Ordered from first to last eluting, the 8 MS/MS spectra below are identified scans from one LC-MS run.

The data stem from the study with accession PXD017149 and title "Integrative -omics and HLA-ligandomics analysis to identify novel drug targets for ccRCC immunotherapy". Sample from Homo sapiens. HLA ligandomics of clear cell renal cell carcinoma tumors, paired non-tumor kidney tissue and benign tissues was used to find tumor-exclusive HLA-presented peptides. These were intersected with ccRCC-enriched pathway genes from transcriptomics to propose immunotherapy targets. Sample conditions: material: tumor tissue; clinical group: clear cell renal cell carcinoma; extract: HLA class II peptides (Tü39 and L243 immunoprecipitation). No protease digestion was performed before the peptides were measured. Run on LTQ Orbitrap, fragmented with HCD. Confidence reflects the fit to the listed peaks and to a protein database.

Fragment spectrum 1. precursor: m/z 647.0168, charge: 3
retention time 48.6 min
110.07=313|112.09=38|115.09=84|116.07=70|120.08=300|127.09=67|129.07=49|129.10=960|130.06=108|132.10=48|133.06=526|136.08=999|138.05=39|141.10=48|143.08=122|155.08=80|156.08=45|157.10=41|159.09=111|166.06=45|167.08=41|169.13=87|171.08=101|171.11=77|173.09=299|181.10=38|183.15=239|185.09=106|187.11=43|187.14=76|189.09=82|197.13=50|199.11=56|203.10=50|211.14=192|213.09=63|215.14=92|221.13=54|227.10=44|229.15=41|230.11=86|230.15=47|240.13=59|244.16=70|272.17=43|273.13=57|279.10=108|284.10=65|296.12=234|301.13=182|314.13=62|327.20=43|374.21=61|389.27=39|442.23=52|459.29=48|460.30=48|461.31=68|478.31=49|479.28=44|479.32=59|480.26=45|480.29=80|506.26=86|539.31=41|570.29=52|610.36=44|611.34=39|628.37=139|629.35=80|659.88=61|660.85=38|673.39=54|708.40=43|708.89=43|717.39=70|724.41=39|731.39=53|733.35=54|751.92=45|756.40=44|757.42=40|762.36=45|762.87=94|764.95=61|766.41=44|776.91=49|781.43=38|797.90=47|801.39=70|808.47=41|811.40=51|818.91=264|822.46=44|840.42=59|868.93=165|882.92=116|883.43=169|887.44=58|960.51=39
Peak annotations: 133.06 y1, 296.12 y2, 506.26 y4, 213.09 b2, 314.13 b3, 442.23 b4, 570.29 b5, 733.35 b6, 960.51 b8, 660.85 b11^2+, 717.39 b12^2+, 822.46 b14^2+, 279.10 y2-NH3, 185.09 a2, 327.20 internal-PTK, 374.21 internal-PLY, 136.08 Imm-Y
Best match: DPTKQYKVMKTIPLYN
Match probability: 99%

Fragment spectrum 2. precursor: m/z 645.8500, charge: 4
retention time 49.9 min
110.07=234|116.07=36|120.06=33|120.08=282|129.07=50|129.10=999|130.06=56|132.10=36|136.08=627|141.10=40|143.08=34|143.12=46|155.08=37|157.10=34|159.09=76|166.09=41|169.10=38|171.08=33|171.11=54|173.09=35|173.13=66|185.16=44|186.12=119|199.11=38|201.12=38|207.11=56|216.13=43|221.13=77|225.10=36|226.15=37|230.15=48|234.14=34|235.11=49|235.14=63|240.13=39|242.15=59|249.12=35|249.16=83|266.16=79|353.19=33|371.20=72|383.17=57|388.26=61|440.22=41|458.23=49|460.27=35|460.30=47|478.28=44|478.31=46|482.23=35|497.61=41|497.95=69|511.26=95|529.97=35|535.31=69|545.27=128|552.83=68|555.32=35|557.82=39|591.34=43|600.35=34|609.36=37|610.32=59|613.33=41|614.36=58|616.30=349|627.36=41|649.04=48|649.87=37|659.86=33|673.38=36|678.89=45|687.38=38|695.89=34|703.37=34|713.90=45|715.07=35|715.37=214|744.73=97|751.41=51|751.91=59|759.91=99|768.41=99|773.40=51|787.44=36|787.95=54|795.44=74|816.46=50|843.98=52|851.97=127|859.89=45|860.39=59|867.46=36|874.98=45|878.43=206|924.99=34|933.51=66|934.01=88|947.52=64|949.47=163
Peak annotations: 234.14 y2, 371.20 y3, 458.23 y4, 545.27 y5, 616.30 y6, 715.37 y7, 878.43 y8, 949.47 y9, 129.07 b2, 557.82 b11^2+, 614.36 b12^2+, 759.91 b14^2+, 816.46 b15^2+, 851.97 b16^2+, 933.51 b17^2+, 216.13 y2-H2O, 353.19 y3-H2O, 440.22 y4-H2O, 751.41 b14-NH3^2+, 924.99 b17-NH3^2+, 383.17 internal-ASSH, 110.07 Imm-H, 136.08 Imm-Y, 751.91 b14-NH3^2+ iso1, 934.01 b17^2+ iso1
Best match: GAGKTENTKKVIQYLAYVASSHKS
Match probability: 99%

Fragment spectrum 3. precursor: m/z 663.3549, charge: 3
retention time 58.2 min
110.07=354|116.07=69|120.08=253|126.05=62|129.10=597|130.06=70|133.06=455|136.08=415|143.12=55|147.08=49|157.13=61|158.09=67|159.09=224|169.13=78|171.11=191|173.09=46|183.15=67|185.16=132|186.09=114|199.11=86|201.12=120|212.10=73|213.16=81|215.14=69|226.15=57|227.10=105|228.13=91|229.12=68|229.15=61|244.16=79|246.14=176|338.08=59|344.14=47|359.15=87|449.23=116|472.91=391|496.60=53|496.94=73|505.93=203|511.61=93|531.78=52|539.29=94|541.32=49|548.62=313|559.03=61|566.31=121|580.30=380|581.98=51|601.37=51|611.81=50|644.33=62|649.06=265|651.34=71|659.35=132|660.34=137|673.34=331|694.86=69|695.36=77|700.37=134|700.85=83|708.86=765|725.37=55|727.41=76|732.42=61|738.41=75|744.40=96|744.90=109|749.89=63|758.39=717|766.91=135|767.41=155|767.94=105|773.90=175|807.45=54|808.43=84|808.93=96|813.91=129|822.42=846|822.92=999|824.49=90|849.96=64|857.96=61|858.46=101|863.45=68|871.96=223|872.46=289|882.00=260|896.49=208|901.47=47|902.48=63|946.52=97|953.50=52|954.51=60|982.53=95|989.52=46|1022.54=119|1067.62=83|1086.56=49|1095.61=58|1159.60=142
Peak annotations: 133.06 y2, 246.14 y3, 807.45 b7, 1022.54 b9, 1159.60 b10, 580.30 b10^2+, 673.34 b11^2+, 708.86 b12^2+, 758.39 b13^2+, 822.42 b14^2+, 871.96 b15^2+, 228.13 y3-H2O, 749.89 b13-NH3^2+, 813.91 b14-NH3^2+, 863.45 b15-NH3^2+, 110.07 Imm-H, 136.08 Imm-Y, 159.09 Imm-W, 822.92 b14^2+ iso1, 872.46 b15^2+ iso1
Best match: PPPRPVYTNHWAVQVLGG
Match probability: 99%

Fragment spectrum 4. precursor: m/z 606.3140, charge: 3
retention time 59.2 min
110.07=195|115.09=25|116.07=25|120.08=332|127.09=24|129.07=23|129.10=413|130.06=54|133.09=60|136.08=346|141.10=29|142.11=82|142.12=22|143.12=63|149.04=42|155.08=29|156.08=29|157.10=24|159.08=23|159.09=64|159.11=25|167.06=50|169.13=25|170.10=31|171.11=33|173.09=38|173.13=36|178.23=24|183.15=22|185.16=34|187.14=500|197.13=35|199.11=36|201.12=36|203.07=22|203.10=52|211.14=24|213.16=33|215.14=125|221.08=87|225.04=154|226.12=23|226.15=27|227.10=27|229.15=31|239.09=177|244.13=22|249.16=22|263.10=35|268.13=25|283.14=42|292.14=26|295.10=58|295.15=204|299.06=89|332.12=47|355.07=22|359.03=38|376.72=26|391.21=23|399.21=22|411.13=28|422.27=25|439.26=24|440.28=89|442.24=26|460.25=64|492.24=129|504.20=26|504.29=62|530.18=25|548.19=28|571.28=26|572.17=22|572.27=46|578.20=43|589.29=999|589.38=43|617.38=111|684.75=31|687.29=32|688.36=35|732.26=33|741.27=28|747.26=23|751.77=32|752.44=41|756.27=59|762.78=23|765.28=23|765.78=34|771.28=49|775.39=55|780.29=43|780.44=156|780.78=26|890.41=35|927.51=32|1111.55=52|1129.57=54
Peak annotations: 492.24 y4, 589.29 y5, 295.15 y5^2+, 688.36 y6, 775.39 y7, 890.41 y8, 155.08 b2, 292.14 b3, 391.21 b4, 504.29 b5, 617.38 b6, 780.44 b7, 927.51 b8, 1129.57 b10, 571.28 y5-H2O, 572.27 y5-NH3, 1111.55 b10-H2O, 127.09 a2, 589.38 a6, 752.44 a7, 169.13 internal-VP-CO, 171.11 internal-PT-CO, 185.16 internal-VL-CO, 197.13 internal-VP, 199.11 internal-PT, 203.07 internal-DS, 213.16 internal-VL, 263.10 internal-FD, 442.24 internal-PTSR, 110.07 Imm-H, 120.08 Imm-F, 136.08 Imm-Y
Best match: GPHVLLYFDSVPTSRE
Match probability: 99%

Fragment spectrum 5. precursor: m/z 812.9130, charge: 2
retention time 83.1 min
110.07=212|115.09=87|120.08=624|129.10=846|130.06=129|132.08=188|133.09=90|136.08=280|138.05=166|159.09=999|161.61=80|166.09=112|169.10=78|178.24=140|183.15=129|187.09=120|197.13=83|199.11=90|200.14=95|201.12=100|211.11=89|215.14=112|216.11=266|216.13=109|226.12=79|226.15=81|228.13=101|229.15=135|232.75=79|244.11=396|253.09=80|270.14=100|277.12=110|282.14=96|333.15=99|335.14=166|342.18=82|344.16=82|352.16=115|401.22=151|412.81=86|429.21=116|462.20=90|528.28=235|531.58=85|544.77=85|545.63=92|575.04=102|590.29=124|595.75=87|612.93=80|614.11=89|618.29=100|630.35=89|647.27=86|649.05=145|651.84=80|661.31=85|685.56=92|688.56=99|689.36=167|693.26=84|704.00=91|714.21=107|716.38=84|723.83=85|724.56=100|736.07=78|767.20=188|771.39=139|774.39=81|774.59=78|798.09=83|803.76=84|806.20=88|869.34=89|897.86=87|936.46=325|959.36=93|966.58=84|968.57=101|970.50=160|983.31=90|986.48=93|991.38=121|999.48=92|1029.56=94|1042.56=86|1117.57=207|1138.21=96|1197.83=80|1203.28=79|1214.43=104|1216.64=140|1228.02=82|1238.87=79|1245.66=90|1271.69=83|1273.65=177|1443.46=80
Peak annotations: 166.09 y1, 352.16 y2, 936.46 y8, 689.36 b6, 970.50 b9, 1117.57 b10, 1216.64 b11, 1273.65 b12, 1245.66 a12, 282.14 internal-PPS, 333.15 internal-QGF, 429.21 internal-PPSF, 462.20 internal-QGFE, 528.28 internal-PPSFV, 120.08 Imm-F, 159.09 Imm-W
Best match: VKQGFEPPSFVGWF
Match probability: 90%

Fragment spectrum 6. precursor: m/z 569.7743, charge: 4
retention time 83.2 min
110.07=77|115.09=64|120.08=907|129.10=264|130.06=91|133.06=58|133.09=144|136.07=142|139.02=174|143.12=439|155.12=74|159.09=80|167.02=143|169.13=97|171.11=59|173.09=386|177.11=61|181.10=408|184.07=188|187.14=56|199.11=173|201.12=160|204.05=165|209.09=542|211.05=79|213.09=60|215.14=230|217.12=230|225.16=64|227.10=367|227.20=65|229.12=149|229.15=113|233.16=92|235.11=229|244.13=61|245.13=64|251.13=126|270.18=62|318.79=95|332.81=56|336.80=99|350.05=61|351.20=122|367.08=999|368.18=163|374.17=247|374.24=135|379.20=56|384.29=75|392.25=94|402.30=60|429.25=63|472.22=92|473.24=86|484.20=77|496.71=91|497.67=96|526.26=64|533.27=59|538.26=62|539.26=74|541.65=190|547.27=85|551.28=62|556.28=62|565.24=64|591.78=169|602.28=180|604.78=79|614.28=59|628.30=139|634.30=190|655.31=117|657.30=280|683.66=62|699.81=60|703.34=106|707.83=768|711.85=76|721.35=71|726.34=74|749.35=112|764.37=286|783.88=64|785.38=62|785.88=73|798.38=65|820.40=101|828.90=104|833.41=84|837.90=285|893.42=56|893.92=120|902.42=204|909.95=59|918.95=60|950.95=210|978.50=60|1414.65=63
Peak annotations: 565.24 y5, 526.26 y9^2+, 591.78 y10^2+, 657.30 y11^2+, 1414.65 y12, 707.83 y12^2+, 472.22 y12^3+, 764.37 y13^2+, 837.90 y14^2+, 902.42 y15^2+, 950.95 y16^2+, 634.30 y16^3+, 229.12 b2, 473.24 b4, 602.28 b5, 749.35 b6, 828.90 y14-H2O^2+, 893.42 y15-H2O^2+, 893.92 y15-NH3^2+, 201.12 a2, 721.35 a6, 374.17 internal-FPE, 120.08 Imm-F
Best match: IDFPEFLTMMARKMKDTDS
Match probability: 99%

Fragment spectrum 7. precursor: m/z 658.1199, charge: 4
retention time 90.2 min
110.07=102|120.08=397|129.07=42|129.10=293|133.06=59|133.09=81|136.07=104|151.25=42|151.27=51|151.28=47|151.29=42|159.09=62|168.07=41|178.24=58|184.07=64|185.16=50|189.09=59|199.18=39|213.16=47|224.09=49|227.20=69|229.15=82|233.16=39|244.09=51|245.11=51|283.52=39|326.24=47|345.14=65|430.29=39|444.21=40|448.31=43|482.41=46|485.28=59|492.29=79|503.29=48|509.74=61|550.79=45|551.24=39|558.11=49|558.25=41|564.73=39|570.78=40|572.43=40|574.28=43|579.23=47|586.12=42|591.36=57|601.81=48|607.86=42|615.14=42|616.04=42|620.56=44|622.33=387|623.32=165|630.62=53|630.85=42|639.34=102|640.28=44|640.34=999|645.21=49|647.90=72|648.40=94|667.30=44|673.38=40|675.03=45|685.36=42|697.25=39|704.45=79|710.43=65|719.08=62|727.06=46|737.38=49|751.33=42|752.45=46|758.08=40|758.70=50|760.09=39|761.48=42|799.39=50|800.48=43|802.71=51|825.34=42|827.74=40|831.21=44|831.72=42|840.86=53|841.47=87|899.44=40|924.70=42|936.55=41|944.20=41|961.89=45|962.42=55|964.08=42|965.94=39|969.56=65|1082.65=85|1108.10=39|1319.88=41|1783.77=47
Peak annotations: 710.43 y7, 841.47 y8, 969.56 y9, 485.28 y9^2+, 1082.65 y10, 591.36 y11^2+, 647.90 y12^2+, 704.45 y13^2+, 345.14 b4, 444.21 b5, 558.25 b6, 962.42 b9, 129.10 y1-H2O, 189.09 a2, 110.07 Imm-H, 120.08 Imm-F, 648.40 y12^2+ iso1
Best match: TDGAVNFQEFLILVIKMGVAAHKK
Match probability: 90%

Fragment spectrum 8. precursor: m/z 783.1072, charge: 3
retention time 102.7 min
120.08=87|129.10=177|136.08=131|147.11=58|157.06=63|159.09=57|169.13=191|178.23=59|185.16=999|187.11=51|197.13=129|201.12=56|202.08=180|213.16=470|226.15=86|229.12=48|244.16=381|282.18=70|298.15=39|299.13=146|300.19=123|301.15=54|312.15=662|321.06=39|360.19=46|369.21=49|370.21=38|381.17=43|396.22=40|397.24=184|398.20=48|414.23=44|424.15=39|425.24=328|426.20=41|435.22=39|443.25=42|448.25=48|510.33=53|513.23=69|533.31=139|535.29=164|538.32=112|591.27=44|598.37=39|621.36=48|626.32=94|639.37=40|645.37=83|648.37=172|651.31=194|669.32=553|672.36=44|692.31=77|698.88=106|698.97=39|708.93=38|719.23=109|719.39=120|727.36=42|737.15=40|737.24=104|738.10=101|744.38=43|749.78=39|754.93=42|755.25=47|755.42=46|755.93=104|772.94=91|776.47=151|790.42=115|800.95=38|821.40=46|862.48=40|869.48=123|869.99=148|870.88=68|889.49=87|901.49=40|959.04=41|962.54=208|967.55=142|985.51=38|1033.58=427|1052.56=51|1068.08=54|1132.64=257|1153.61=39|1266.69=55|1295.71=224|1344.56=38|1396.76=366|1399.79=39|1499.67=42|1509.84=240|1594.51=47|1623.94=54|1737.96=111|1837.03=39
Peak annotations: 147.11 y1, 244.16 y2, 448.25 y4, 535.29 y5, 648.37 y6, 776.47 y7, 962.54 y8, 1033.58 y9, 1132.64 y10, 1295.71 y11, 1396.76 y12, 698.88 y12^2+, 1509.84 y13, 755.42 y13^2+, 1737.96 y15, 869.48 y15^2+, 1837.03 y16, 967.55 y17^2+, 1068.08 y19^2+, 213.16 b2, 300.19 b3, 414.23 b4, 129.10 y1-H2O, 226.15 y2-H2O, 959.04 y17-NH3^2+, 282.18 b3-H2O, 396.22 b4-H2O, 185.16 a2, 169.13 internal-PV-CO, 187.11 internal-VS, 197.13 internal-PV, 201.12 internal-IS, 202.08 internal-SN, 229.12 internal-DI, 299.13 internal-SNP, 301.15 internal-VSN, 312.15 internal-PVD, 398.20 internal-VSNP, 425.24 internal-PVDI, 426.20 internal-NPVD, 435.22 internal-TYVA, 443.25 internal-DILT, 538.32 internal-PVDIL, 639.37 internal-PVDILT, 120.08 Imm-F, 136.08 Imm-Y, 159.09 Imm-W, 869.99 y15^2+ iso1
Best match: IVSNPVDILTYVAWKISGFPK
Match probability: 99%